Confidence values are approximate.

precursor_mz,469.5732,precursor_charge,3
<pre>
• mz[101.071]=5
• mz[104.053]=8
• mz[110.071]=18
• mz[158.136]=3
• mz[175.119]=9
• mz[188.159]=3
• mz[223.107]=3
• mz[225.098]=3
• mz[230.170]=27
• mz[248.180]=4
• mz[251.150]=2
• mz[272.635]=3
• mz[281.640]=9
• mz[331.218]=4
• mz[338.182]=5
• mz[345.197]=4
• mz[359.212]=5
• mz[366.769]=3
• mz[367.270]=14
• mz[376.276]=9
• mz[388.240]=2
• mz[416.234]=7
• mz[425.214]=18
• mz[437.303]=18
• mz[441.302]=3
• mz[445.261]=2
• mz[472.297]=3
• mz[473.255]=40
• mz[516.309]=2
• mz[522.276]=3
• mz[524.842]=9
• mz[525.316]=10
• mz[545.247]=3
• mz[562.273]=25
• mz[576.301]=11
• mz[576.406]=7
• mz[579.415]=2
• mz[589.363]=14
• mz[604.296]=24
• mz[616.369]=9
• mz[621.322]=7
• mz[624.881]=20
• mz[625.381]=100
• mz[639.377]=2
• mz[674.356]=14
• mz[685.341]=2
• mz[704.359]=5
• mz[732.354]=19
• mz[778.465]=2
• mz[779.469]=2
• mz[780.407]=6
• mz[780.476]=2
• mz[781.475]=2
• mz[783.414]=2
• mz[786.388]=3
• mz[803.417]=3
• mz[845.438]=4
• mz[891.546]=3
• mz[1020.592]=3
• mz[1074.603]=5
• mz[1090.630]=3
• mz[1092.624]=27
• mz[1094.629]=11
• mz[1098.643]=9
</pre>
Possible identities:
  [+229.1629]-DAGMQLHSYR | more likely than not
Ion assignments: immonium Q (101.07), immonium M (104.05), immonium H (110.07), y1 (175.12), whole tag (230.17), y4-H2O²⁺ (272.64), y4²⁺ (281.64), y2 (338.18), b1 (345.20), a2 (388.24), b2 (416.23), y3 (425.21), a3 (445.26), b3 (473.26), y4-NH3 (545.25), y4 (562.27), a4 (576.30), b4 (604.30), a5 (704.36), b5 (732.35), y6-NH3 (786.39), y6 (803.42), b6 (845.44)

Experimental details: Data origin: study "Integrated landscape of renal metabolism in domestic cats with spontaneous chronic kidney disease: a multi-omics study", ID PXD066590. The sample analysed here came from Felis catus. The enzyme used for digestion was trypsin. Acquisition instrument: Orbitrap Fusion Lumos.